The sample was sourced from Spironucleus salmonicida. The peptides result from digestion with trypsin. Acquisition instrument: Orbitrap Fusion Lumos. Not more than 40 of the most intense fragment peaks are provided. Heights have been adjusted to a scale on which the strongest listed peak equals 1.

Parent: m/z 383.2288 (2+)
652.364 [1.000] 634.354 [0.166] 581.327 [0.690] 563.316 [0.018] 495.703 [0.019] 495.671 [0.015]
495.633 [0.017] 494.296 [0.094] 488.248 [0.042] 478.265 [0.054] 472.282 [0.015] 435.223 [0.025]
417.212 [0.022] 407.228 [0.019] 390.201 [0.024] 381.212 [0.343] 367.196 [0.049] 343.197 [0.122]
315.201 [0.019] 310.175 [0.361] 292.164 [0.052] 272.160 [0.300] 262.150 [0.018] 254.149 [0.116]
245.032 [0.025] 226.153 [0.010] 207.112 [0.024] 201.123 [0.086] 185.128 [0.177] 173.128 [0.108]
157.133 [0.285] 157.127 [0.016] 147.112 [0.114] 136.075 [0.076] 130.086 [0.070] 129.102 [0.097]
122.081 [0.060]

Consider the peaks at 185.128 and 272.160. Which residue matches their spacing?
Observed difference: 87.032. Matching residue: serine (S). Residue mass: 87.032.

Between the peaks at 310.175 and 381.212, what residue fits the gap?
Gap: 71.037 | Match: alanine (A) | Residue mass: 71.037

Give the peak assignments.
| m/z | ion |
|---|---|
| 147.11 | y1 |
| 310.18 | y2 |
| 381.21 | y3 |
| 494.30 | y4 |
| 581.33 | y5 |
| 652.36 | y6 |
| 185.13 | b2 |
| 272.16 | b3 |
| 129.10 | y1-H2O |
| 130.09 | y1-NH3 |
| 292.16 | y2-H2O |
| 563.32 | y5-H2O |
| 634.35 | y6-H2O |
| 254.15 | b3-H2O |
| 157.13 | a2 |
| 173.13 | int SI-CO |
| 201.12 | int SI |
| 343.20 | int ASIA |
| 435.22 | int SIAY |
| 136.08 | imm. Y |

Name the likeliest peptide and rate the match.
  IASIAYK (firm)

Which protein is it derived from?
Uncharacterized protein (SS50377_20858, A0A9P8S294), residues 128 to 134.